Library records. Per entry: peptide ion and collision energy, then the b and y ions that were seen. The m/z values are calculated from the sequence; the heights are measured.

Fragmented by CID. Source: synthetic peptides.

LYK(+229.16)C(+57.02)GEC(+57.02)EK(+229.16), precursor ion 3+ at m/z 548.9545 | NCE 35
277.155 80 b2+
317.710 50 b3++
333.178 250 y3++
376.276 559 y1+
397.699 110 y4++
426.210 100 y5++
490.757 460 b6++
505.318 679 y2+
506.225 519 y6++
570.773 170 b7++
634.413 350 b3+
635.294 280 b8++
665.349 999 y3+
684.854 999 y7++
766.386 70 y8++
794.443 190 b4+
851.465 230 b5+
980.507 90 b6+
1011.444 20 y6+

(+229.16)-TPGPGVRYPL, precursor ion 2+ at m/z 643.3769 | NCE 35
229.155 60 y2+
331.218 420 b1+
392.218 30 y3+
401.235 30 y7++
447.772 300 b7++
478.272 40 y9++
485.292 60 b3+
529.303 200 b8++
548.319 40 y4+
577.830 70 b9++
704.409 10 y6+
738.435 60 b6+
801.462 60 y7+
858.483 40 y8+
894.536 20 b7+
955.536 999 y9+
1057.599 40 b8+

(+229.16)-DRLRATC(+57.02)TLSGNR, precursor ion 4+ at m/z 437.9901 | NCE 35
145.085 9 y2++
175.119 105 y1+
217.111 44 y4++
251.153 88 b2++
257.499 53 b4+++
273.653 9 y5++
281.178 35 b5+++
289.162 35 y2+
314.861 53 b6+++
324.177 9 y6++
345.197 272 b1+
346.183 324 y3+
368.204 193 b7+++
379.193 18 y10+++
401.887 596 b8+++
404.193 18 y7++
416.887 123 y11+++
421.264 114 b5++
433.215 999 y4+
454.716 35 y8++
468.592 158 b10+++
468.921 798 y12+++
471.788 79 b6++
487.600 88 b11+++
490.235 18 y9++
501.298 18 b2+
525.614 342 b12+++
546.299 254 y5+
551.803 26 b7++
568.285 9 y10++
602.327 377 b8++
614.382 18 b3+
624.828 158 y11++
647.347 88 y6+
658.869 140 b9++
702.878 9 y12++
730.896 35 b11++
807.378 9 y7+
908.425 9 y8+

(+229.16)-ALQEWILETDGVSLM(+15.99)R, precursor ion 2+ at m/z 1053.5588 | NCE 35
414.291 100 b2+
542.350 200 b3+
671.393 400 b4+
678.360 500 y6+
857.472 400 b5+
894.435 100 y8+
970.556 500 b6+
1023.478 300 y9+
1083.640 300 b7+
1136.562 200 y10+
1212.683 400 b8+
1428.757 999 b10+
1435.725 100 y12+
1584.847 100 b12+

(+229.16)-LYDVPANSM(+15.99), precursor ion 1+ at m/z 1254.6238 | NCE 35
506.318 80 b2+
535.218 110 y5+
621.345 999 b3+
634.286 30 y6+
720.413 959 b4+
817.466 40 b5+
888.503 110 b6+
912.377 20 y8+
1002.546 180 b7+
1089.578 190 b8+

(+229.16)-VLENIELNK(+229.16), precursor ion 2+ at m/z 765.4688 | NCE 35
329.239 589 b1+
376.276 280 y1+
442.323 430 b2+
490.319 390 y2+
544.811 30 y7++
571.365 829 b3+
603.403 779 y3+
685.408 639 b4+
732.445 849 y4+
798.492 579 b5+
845.529 320 y5+
927.535 739 b6+
959.572 839 y6+
1040.619 420 b7+
1088.615 529 y7+
1154.662 240 b8+
1201.699 999 y8+